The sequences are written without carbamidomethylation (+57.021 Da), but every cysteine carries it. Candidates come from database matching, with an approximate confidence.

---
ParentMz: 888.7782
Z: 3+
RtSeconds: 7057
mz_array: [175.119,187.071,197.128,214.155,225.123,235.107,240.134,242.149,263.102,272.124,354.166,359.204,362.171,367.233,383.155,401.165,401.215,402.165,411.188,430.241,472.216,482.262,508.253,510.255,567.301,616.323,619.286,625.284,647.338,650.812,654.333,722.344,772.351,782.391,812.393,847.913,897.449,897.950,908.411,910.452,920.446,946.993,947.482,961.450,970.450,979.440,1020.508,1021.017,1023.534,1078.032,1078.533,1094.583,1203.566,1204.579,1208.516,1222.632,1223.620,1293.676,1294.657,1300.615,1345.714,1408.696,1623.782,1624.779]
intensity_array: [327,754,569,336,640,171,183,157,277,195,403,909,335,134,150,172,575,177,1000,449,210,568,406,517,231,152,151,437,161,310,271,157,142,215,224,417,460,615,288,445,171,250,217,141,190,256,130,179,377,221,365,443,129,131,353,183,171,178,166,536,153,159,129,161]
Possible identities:
  [-17.0265]-QLEGVDFVVANTDAQALQQSHAPSR	90%
Elemental formula: C114H178N34O40
Calculated monoisotopic mass: 2663.2940 Da
Precursor error: +7.1 ppm
Cleavages seen: 20 of 24
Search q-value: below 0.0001
Protein match: Cell division protein FtsZ (ftsZ, Q5LU54)
Residues: 37-61
Measured neutral mass: 2663.313 Da
Marked peaks: {"y1": 175.119, "int. EG": 187.071, "a2": 197.128, "int. LQ-CO": 214.155, "b2": 225.123, "int. DF-CO": 235.107, "int. LQ": 242.149, "int. DF": 263.102, "int. GVD": 272.124, "b3": 354.166, "y3": 359.204, "int. VDF": 362.171, "int. EGVD": 401.165, "int. ANTD": 402.165, "b4": 411.188, "y4": 430.241, "a5": 482.262, "b5": 510.255, "y5": 567.301, "b6": 625.284, "y12 2+": 647.338, "y6": 654.333, "b7": 772.351, "y7": 782.391, "y15 2+": 812.393, "y16 2+": 847.913, "y17 2+": 897.449, "y17 2+ 13C": 897.950, "y8": 910.452, "y18 2+": 946.993, "y19 2+": 1020.508, "y19 2+ 13C": 1021.017, "y9": 1023.534, "y20 2+": 1078.032, "y20 2+ 13C": 1078.533, "y11": 1222.632, "y12": 1293.676, "y13": 1408.696, "y15": 1623.782, "y15 13C": 1624.779}

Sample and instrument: Organisms in this study: Alteromonas macleodii and Ruegeria pomeroyi DSS-3. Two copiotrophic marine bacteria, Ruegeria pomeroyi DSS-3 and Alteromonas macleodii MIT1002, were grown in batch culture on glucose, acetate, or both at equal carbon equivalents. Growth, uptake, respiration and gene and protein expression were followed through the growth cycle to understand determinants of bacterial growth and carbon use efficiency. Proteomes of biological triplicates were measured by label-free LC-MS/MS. Sample details: strain: DSS-3; material: cells; medium: acetate. Enzyme used for proteolysis: trypsin. Which instrument? Orbitrap Fusion.